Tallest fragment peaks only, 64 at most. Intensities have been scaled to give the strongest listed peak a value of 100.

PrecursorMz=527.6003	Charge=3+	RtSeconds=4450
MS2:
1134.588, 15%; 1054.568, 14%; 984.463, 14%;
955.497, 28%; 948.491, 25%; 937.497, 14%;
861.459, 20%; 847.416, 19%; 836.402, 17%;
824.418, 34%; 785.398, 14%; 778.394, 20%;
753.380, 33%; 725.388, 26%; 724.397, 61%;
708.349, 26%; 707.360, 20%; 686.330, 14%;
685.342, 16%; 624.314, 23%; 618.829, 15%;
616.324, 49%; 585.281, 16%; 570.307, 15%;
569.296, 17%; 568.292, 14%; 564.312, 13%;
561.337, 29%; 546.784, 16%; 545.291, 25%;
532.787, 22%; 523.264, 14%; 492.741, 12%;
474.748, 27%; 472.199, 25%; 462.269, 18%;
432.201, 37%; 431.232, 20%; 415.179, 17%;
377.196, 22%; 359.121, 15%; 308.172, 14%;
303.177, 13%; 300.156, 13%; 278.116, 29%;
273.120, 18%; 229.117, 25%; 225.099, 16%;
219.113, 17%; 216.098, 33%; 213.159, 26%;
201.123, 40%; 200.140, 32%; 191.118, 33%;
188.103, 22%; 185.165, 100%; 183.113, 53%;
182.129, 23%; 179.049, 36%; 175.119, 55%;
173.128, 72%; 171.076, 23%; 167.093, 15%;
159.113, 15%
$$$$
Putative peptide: NTEVEALAHALPC(+57.02)R, 99%
Mods: carbamidomethylation on C13
Calculated mass: 1579.7777 Da
Error: +0.9 ppm
Matched intensity: 24%
Bonds covered: 10 of 13
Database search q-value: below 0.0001
Source protein: DUF3626 domain-containing protein (Rmet_4616, Q1LEE8)
Residues: 195-208
Protein's organism: Cupriavidus metallidurans
Measured neutral mass: 1579.779 Da
Ions assigned: y1 (175.119), a2 (188.103), b2 (216.098), y5-17^2+ (300.156), y6^2+ (377.196), y3-17 (415.179), y3 (432.201), y4 (545.291), y10^2+ (569.296), y5 (616.324), y11^2+ (618.829), y6 (753.380), y7 (824.418), y8 (937.497)
Likely interfering peptide: QVAFSVSHYVSTVR/3 at m/z 527.28, with y4 (462.269), y5 (561.337), y6 (724.397), y7 (861.459), y8 (948.491), y10 (1134.588)

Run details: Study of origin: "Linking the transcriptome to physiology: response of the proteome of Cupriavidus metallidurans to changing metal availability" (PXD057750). Taxonomy: Cupriavidus metallidurans CH34. The sample: medium: Tris-buffered mineral salt medium with sodium gluconate. Proteins were cut into peptides with trypsin. These are HCD spectra acquired on Orbitrap Exploris 480.